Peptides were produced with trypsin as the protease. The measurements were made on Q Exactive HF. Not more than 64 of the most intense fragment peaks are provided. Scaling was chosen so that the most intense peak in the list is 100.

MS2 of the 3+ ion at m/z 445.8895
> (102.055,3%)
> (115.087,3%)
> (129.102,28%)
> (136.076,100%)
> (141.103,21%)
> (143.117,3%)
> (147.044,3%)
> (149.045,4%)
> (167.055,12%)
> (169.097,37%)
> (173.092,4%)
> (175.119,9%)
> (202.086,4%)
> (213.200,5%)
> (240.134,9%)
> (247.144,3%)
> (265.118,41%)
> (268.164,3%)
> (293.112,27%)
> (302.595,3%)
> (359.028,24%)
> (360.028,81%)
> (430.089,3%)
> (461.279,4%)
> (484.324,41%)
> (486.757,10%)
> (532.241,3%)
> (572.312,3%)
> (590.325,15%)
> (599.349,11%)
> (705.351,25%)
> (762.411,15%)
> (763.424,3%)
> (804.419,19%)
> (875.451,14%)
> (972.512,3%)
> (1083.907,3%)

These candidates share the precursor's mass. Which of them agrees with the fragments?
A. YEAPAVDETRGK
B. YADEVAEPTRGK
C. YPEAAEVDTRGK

A, i.e. YEAPAVDETRGK. Matched b and y ions by option: 9 for A, 1 for B and 4 for C.

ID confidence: almost certain
Explained peaks:
ion	m/z
y4	461.28
y5	590.33
y6	705.35
y7	804.42
y8	875.45
y9	972.51
y9^2	486.76
b2	293.11
b5	532.24
y1-18	129.10
y5-18	572.31
a2	265.12
internal-AP-28	141.10
internal-AP	169.10
internal-APA	240.13
internal-PAV	268.16
immonium E	102.06
immonium Y	136.08